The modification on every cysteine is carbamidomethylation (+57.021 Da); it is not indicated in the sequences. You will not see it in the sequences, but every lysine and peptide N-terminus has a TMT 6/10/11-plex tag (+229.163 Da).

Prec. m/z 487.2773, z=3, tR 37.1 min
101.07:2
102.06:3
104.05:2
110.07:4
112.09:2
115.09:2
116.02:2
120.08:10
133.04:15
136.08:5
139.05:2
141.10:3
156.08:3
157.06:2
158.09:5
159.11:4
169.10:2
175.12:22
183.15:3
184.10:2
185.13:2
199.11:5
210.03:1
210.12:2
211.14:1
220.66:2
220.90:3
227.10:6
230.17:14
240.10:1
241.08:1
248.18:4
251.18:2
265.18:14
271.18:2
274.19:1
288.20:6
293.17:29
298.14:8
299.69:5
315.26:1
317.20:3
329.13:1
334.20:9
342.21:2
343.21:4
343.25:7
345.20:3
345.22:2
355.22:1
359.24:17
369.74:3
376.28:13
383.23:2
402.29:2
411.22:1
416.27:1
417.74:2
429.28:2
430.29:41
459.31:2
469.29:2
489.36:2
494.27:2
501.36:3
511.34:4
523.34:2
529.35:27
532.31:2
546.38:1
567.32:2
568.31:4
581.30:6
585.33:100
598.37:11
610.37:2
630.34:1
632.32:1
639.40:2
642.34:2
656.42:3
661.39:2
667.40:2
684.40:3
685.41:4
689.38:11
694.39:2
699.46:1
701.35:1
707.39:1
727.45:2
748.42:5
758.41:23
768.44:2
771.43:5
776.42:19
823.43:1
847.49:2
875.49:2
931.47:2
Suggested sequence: SLVCSVPEALR
Estimated probability: 0.99
Lower-ranked matches: -
PTMs: only the fixed ones
Calculated monoisotopic mass: 1458.8067 Da
Cleavages seen: 9 of 10
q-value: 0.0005
Observed mass: 1458.810 Da
Residues whose order the peaks leave open: P7-E8
Assignments:
mz,ion
102.06,imm(E)
112.09,imm(R-NH3)
133.04,imm(C(cam))
158.09,y1-NH3
175.12,y1
185.13,int AL
199.11,int PE-CO
227.10,int PE
230.17,intact tag
271.18,y2-NH3
288.20,y2
293.17,y5^2+
298.14,int PEA
317.20,b1
342.21,y3-NH3
359.24,y3
402.29,a2
411.22,int PEAL
430.29,b2
501.36,a3
511.34,b3-H2O
529.35,b3
567.32,y5-H2O
568.31,y5-NH3
585.33,y5
661.39,a4
684.40,y6
689.38,b4
748.42,a5
758.41,b5-H2O
771.43,y7
776.42,b5
847.49,a6
875.49,b6
931.47,y8

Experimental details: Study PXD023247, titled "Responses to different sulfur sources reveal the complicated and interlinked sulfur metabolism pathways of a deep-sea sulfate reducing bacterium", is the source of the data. The sample comes from Oceanidesulfovibrio marinus. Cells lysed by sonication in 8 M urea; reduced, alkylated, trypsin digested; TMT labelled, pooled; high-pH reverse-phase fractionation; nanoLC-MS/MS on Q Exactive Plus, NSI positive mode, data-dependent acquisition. Sample details: run type: fraction series; strain: CS1; material: cells. Cleaved with trypsin. MS/MS on Q Exactive Plus, fragmentation by HCD.